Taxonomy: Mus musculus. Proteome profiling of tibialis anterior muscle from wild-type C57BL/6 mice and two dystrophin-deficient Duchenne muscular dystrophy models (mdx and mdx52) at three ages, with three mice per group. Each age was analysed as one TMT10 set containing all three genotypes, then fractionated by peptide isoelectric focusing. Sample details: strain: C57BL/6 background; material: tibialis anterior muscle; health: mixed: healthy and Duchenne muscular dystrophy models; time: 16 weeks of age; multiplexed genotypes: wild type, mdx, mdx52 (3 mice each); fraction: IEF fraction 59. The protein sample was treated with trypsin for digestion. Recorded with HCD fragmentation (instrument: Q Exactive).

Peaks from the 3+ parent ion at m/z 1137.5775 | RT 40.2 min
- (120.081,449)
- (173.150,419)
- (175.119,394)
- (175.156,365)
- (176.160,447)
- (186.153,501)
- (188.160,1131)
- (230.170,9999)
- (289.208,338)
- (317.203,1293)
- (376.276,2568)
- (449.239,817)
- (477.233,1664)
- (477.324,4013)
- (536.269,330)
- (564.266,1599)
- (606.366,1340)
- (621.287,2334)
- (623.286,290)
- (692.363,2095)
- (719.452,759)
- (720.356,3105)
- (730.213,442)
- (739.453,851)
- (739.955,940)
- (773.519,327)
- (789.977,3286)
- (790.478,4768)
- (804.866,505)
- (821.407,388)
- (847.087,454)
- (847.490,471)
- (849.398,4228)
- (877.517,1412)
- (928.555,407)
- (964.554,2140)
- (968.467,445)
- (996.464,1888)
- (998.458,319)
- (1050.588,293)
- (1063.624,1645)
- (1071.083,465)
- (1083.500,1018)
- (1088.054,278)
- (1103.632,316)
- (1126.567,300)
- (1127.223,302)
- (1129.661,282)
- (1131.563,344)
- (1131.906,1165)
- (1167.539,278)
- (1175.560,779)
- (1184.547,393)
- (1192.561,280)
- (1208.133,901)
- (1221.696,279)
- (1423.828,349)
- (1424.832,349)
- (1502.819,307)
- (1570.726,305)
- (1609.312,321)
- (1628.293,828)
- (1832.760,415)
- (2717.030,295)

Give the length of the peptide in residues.
The peptide is 27 residues long.

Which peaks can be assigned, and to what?
ion	m/z
F immonium	120.081
cleaved tag	230.170
a1	289.208
b1	317.203
y1	376.276
a2	449.239
b2	477.233
y2	477.324
a3	536.269
b3	564.266
y3	606.366
b4	621.287
a5	692.363
y4	719.452
b5	720.356
y10++	739.453
y10++ isotope	739.955
y11++	789.977
y11++ isotope	790.478
a6	821.407
y12++	847.490
b6	849.398
y6	877.517
y7	964.554
a7	968.467
b7	996.464
y8	1063.624
b8	1083.500
precursor-NH3+++	1131.906
b9	1184.547
y20++	1208.133

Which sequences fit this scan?
[TMT6plex]-SC[Carbamidomethyl]SGVEFSTSGSSNTDTGK[TMT6plex]VSGTLETK[TMT6plex]
Reliability: firm, 99%
Not ruled out: n/a